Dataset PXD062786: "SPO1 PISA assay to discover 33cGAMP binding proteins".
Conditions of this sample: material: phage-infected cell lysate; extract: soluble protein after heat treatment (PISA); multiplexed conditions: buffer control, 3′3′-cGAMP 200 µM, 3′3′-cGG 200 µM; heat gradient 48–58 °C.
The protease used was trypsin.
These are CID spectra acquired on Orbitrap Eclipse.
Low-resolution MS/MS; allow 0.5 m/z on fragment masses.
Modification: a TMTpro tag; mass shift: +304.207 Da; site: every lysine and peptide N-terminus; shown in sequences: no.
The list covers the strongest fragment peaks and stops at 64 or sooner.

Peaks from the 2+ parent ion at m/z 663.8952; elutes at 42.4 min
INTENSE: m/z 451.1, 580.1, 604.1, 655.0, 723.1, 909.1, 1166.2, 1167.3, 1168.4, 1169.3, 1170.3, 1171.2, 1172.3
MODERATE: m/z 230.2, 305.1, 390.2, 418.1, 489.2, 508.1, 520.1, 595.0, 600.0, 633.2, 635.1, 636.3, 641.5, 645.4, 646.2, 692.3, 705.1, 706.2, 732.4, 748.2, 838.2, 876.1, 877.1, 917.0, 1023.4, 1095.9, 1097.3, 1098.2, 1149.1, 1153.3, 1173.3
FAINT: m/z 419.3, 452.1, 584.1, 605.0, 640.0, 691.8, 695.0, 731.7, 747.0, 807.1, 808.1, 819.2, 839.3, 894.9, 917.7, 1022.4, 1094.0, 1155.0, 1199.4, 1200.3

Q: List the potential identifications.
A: LADQSGK (high, 99%)

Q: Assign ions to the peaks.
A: 390.2 (a(1)); 418.1 (b(1)); 419.3 (b(1) isotope); 451.1 (y(1)); 452.1 (y(1) isotope); 489.2 (b(2)); 508.1 (y(2)); 604.1 (b(3)); 605.0 (b(3) isotope); 655.0 (precursor-18(2+)); 705.1 (y(4)-18); 706.2 (y(4)-17); 723.1 (y(4)); 732.4 (b(4)); 819.2 (b(5)); 838.2 (y(5)); 839.3 (y(5) isotope)

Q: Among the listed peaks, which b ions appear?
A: b1, b2, b3, b4 and b5.